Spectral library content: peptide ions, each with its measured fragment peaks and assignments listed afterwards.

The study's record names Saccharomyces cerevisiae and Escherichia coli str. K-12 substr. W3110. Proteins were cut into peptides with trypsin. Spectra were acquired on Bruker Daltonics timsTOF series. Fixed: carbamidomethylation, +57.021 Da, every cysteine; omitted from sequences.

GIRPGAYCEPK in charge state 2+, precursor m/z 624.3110
244.166 / 0.07 y2
244.174 / 0.03
327.211 / 0.04 b3
337.147 / 0.01
355.198 / 0.02 y3-H2O
355.213 / 0.02
481.294 / 0.01 b5
521.215 / 0.01
524.332 / 0.03 a6
531.250 / 0.01
534.257 / 0.01
552.324 / 0.07 b6
560.772 / 0.01
593.813 / 0.01
596.877 / 0.02
601.310 / 0.03
607.194 / 0.01
614.799 / 0.07
615.829 / 0.02
687.388 / 0.02 a7
687.408 / 0.02
688.399 / 0.03
715.387 / 0.09 b7
753.351 / 0.02
784.408 / 0.06
824.359 / 0.01 y7
834.344 / 0.03
847.423 / 0.06 a8
858.389 / 0.02 b8-NH3
875.416 / 0.07 b8
891.373 / 0.02
921.410 / 0.08 y8
966.437 / 0.02
976.461 / 0.18 a9
987.439 / 0.03 b9-NH3
997.414 / 0.03
1004.464 / 0.24 b9
1049.429 / 0.01
1119.527 / 0.02
1247.617 / 1.00 parent
Confidence: secure, 99%

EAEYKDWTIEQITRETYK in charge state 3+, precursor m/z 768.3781
425.145 / 0.02
530.251 / 0.04
573.633 / 0.02
583.248 / 0.02
584.310 / 0.02 y9²⁺
604.984 / 0.02
641.360 / 0.02
691.872 / 0.03
709.899 / 0.02
733.602 / 0.02
757.043 / 0.03
762.394 / 0.05
766.483 / 0.02
797.411 / 0.03 y6
909.480 / 0.03
936.441 / 0.02
988.994 / 0.02
1038.558 / 0.02 y8
1043.518 / 0.02 y16-NH3²⁺
1056.019 / 0.03
1079.004 / 0.02 b17²⁺
1567.810 / 0.08 y12
1682.835 / 0.10 y13
1810.926 / 0.15 y14
1860.819 / 0.03
1873.886 / 0.02
1893.881 / 0.02
1973.996 / 0.09 y15
1975.923 / 0.03 b16-H2O
1995.956 / 0.04
2085.033 / 0.04 y16-H2O
2095.006 / 0.04
2103.032 / 0.11 y16
2105.018 / 0.05
2174.047 / 0.07 y17
2186.088 / 0.02
2267.117 / 0.05
2285.101 / 0.43
2289.100 / 0.05
2303.111 / 1.00 parent
Confidence: secure, 99%

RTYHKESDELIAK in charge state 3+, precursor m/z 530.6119
393.222 / 0.17 a3
399.206 / 0.12 b6-H2O²⁺
419.168 / 0.12
421.227 / 0.18
425.759 / 0.13
445.191 / 0.15 int(SDEL)
478.587 / 0.13
500.239 / 0.20 b8-H2O²⁺
509.234 / 0.29 b8²⁺
509.739 / 0.29 b8²⁺ 13C
526.244 / 0.14
558.276 / 0.88 b4
573.358 / 0.14 y5
573.764 / 0.41 b9²⁺
575.307 / 0.16
589.807 / 0.12
608.802 / 0.16
616.305 / 0.36
621.792 / 0.18 b10-NH3²⁺
652.320 / 0.13
665.818 / 0.13
668.845 / 0.22
688.384 / 0.20 y6
775.416 / 0.23 y7
788.418 / 0.12
816.403 / 0.11
904.458 / 0.25 y8
945.471 / 0.15
999.450 / 0.27 b8-H2O
1049.554 / 0.16
1146.525 / 0.15 b9
1232.603 / 0.20
1259.598 / 1.00 b10
1261.608 / 0.13
1317.654 / 0.14
1337.687 / 0.31
1341.628 / 0.42
1371.713 / 0.15
1433.739 / 0.46
1592.728 / 0.36
Confidence: secure, 99%